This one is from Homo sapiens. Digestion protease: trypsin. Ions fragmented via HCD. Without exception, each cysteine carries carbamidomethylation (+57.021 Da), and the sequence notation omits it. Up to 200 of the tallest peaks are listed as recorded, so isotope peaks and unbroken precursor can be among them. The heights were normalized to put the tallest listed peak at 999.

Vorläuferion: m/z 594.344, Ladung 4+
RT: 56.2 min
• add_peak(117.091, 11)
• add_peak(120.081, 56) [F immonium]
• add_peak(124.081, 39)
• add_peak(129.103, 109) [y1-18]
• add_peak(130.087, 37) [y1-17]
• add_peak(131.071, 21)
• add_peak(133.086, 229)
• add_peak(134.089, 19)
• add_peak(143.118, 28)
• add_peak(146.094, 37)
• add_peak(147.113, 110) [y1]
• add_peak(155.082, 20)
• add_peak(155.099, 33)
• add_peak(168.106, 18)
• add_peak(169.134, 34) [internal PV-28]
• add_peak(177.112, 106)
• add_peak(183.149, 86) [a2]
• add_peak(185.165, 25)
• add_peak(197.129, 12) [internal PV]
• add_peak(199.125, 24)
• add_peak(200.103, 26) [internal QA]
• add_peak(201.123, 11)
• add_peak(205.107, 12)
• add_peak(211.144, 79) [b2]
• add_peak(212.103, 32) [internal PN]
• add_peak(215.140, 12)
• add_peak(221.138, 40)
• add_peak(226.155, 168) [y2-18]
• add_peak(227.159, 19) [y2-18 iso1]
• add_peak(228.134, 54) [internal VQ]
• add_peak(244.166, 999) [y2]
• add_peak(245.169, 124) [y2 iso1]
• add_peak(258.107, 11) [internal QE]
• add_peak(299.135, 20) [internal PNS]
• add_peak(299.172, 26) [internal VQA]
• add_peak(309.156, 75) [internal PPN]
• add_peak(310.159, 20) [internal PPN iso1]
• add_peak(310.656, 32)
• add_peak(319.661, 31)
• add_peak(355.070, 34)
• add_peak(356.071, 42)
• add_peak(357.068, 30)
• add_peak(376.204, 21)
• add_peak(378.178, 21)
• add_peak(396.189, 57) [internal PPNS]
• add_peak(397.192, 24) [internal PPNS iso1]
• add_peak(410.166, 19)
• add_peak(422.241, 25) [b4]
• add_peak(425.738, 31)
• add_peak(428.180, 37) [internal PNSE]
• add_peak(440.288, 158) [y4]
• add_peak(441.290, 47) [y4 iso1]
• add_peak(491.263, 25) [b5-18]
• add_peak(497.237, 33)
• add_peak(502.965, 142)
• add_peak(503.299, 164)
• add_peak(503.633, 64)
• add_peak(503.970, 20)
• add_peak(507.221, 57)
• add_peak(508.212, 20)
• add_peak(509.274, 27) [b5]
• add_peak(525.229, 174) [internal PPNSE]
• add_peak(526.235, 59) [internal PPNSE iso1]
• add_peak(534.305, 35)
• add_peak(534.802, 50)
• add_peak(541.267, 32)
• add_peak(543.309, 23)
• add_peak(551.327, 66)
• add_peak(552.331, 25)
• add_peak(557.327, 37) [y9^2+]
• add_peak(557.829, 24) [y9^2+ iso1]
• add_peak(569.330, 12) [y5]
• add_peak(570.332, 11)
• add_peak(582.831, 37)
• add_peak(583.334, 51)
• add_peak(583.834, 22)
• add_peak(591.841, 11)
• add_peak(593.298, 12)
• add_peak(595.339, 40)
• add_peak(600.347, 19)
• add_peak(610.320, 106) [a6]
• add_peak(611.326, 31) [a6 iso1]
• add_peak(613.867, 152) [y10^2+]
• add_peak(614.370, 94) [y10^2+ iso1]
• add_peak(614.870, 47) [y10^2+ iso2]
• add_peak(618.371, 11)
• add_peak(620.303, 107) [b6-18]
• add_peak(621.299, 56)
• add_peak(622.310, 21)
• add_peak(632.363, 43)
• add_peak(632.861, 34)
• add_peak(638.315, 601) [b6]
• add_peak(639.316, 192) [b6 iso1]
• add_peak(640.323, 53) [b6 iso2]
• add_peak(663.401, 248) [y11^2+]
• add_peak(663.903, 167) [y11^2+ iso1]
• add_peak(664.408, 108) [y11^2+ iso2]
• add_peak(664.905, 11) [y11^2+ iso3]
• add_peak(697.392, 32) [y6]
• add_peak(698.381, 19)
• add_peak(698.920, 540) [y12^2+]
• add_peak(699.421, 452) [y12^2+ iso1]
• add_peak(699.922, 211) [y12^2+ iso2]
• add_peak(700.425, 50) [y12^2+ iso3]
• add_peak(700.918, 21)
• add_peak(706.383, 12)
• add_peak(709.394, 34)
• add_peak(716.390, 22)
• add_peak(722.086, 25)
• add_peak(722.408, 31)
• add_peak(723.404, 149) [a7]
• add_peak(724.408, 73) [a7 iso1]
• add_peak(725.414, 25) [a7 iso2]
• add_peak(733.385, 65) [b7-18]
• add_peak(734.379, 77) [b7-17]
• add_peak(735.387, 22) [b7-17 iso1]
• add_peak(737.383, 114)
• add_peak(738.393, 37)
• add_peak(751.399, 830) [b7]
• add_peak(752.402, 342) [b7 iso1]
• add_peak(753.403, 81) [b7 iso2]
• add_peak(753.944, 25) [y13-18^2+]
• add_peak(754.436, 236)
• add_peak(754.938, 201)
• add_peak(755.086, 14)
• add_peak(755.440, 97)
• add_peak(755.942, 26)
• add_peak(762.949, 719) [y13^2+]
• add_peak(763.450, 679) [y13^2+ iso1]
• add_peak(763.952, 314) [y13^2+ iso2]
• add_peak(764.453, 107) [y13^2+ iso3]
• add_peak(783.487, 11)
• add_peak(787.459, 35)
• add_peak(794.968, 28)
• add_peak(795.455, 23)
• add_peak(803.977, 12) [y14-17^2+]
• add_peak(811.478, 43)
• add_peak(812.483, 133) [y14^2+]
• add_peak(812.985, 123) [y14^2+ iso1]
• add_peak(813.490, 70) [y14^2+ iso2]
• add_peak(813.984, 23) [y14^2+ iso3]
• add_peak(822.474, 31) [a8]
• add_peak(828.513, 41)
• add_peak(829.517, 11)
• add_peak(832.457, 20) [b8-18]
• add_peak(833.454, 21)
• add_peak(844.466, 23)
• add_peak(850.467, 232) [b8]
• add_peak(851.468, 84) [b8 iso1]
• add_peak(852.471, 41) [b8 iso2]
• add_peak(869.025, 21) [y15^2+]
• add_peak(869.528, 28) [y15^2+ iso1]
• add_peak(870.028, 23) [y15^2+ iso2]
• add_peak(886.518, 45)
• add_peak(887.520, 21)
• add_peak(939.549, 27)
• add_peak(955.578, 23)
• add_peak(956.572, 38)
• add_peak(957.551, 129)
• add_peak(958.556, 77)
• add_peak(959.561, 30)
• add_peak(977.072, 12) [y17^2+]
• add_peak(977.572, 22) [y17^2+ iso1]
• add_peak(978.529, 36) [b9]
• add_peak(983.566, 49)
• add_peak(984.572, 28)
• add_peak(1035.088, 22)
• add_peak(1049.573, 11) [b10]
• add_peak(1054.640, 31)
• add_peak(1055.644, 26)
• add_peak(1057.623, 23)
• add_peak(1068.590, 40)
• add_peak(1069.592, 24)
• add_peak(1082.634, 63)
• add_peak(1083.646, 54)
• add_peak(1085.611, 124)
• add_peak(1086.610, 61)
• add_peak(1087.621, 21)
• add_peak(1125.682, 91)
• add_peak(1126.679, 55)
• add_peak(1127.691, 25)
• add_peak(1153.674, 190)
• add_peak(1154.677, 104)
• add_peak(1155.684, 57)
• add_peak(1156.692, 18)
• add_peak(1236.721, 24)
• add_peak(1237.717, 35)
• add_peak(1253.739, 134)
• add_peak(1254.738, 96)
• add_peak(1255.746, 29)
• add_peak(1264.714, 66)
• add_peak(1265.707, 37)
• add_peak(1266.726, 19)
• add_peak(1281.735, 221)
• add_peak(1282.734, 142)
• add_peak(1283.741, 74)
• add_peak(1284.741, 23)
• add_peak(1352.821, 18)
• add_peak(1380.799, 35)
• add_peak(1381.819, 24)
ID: LPPNSELVQAVLRLFQEPVPK (very strong, 98%)
Calculated monoisotopic mass: 2373.3420 Da